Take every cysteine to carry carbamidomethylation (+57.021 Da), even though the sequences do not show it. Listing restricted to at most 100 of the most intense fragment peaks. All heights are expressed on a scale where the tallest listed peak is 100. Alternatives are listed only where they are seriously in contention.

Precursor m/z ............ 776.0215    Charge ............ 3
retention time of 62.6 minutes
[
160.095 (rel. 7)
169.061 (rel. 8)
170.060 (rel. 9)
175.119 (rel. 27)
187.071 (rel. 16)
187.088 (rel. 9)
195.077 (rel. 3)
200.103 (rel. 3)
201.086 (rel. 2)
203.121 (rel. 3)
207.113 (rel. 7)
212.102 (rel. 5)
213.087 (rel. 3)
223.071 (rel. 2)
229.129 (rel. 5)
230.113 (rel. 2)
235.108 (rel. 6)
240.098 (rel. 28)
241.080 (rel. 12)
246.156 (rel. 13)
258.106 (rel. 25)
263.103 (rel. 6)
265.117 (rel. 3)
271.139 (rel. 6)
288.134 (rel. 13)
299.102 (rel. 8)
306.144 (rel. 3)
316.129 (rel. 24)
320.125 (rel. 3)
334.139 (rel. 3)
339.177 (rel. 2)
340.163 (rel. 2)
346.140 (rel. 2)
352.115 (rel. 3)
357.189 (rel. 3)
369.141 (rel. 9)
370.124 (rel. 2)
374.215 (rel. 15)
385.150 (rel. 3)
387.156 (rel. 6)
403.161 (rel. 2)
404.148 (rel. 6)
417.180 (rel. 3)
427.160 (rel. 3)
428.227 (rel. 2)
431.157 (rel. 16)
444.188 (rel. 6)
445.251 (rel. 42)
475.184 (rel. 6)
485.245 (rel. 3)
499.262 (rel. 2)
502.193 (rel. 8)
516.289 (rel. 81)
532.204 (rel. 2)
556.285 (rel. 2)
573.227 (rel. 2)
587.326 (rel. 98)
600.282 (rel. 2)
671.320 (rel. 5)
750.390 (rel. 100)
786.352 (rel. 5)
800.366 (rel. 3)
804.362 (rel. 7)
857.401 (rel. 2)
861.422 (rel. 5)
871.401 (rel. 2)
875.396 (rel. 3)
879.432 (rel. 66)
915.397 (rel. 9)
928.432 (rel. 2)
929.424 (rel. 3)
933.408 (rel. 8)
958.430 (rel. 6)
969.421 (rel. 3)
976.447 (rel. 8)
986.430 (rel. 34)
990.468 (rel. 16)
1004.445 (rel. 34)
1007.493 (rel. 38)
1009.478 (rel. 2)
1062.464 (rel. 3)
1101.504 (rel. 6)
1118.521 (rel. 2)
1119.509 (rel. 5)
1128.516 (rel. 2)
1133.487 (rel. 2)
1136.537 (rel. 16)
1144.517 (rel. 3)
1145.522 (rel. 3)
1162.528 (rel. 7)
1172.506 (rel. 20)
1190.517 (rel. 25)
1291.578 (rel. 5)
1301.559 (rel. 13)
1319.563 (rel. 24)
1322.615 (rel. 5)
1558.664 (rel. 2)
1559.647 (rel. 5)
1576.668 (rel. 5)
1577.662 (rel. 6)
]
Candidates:
- EGFDAQREAWEQEYAAAQAR (99%)
PTMs: none
Error: +0.7 ppm
Share of listed intensity explained: 79%
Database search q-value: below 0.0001
Source protein: 30S ribosomal protein S1 (rpsA, A0ACD4B9M4)
Location: 410-429
Neutral mass: 2325.043 Da
Assigned peaks: b2-H2O at 169.061, y1 at 175.119, b2 at 187.071, int(AQ) at 200.103, int(EA) at 201.086, int(YA-CO) at 207.113, y2-NH3 at 229.129, int(YA) at 235.108, y2 at 246.156, int(FD) at 263.103, int(AAQ) at 271.139, a3 at 306.144, b3-H2O at 316.129, int(GFD) at 320.125, b3 at 334.139, y3-NH3 at 357.189, y3 at 374.215, y4-NH3 at 428.227, b4-H2O at 431.157, int(WEQ) at 444.188, y4 at 445.251, int(AQRE) at 485.245, y5-NH3 at 499.262, b5-H2O at 502.193, y5 at 516.289, int(WEQE) at 573.227, y6 at 587.326, y7 at 750.390, b7-H2O at 786.352, b7 at 804.362, y8-H2O at 861.422, y8 at 879.432, b8-H2O at 915.397, b8 at 933.408, a9 at 976.447, b9-H2O at 986.430, y9-NH3 at 990.468, b9 at 1004.445, y9 at 1007.493, y10-H2O at 1118.521, y10-NH3 at 1119.509, y10 at 1136.537, a10 at 1162.528, b10-H2O at 1172.506, b10 at 1190.517, a11 at 1291.578, b11-H2O at 1301.559, b11 at 1319.563, y11 at 1322.615, b13-H2O at 1558.664, b13-NH3 at 1559.647, b13 at 1576.668, b13 13C at 1577.662

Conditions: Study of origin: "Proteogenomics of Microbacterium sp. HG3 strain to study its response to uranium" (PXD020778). Derived from Microbacterium sp. The study examines the proteome of Microbacterium sp. HG3 exposed to 10 µM uranyl nitrate compared with unexposed control cultures. Samples were taken 30 min, 4 h and 24 h after exposure, and spectra were searched against a protein database derived from the strain's complete genome. Protease for the digest: trypsin. MS used: Q Exactive HF.